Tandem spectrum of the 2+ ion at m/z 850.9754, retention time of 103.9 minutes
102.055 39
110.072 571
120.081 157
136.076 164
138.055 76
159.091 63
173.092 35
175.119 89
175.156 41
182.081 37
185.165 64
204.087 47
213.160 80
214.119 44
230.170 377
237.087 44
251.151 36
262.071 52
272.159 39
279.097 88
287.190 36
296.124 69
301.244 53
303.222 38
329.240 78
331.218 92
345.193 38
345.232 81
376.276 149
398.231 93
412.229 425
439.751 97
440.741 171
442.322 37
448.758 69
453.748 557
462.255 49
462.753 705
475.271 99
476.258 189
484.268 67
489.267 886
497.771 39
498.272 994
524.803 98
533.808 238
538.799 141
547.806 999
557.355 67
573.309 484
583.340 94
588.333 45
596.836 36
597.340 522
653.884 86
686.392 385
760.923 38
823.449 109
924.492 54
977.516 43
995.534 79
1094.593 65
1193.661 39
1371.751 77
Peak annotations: {"182.081": "y1", "296.124": "y2", "345.193": "b1", "573.309": "b3", "686.392": "b4", "823.449": "b5", "924.492": "b6", "462.753": "b6++", "995.534": "b7", "498.272": "b7++", "1094.593": "b8", "547.806": "b8++", "1193.661": "b9", "597.340": "b9++", "653.884": "b10++", "279.097": "y2-NH3", "453.748": "b6-H2O++", "977.516": "b7-H2O", "489.267": "b7-H2O++", "538.799": "b8-H2O++", "588.333": "b9-H2O++", "173.092": "int TA", "185.165": "int VL-CO", "213.160": "int VL", "214.119": "int VN", "251.151": "int LH", "272.159": "int TAV", "110.072": "immonium H", "136.076": "immonium Y", "230.170": "cleaved tag"}
Match: [TMT6plex]-DLDLHTAVVLVNY (99%)
Elemental formula: C75[13C]4H126N17[15N]O23
Theoretical neutral mass: 1699.9348 Da
Mass error: +0.9 ppm
Explained intensity: 72%
Protein match: Serpin family A member 3 (SERPINA3, A0A8P0NIS8)
Protein positions: 199-211
Protein's organism: Canis lupus
Precursor neutral mass: 1699.936 Da
Cleavage: one end was not made by the enzyme
Residues the ladder does not order: L2-D3

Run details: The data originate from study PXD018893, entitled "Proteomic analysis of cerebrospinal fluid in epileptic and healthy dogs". The sample was taken from Canis lupus familiaris. CSF proteins (35 µg) reduced, alkylated, acetone-precipitated, trypsin-digested, TMT sixplex labelled with pooled internal standard; nanoLC on 50 cm PepMap C18, 120 min gradient, Q Exactive Plus positive mode DDA Top8 with HCD. Sample conditions: material: cerebrospinal fluid. Protein cleavage by trypsin. The instrument used was Q Exactive Plus.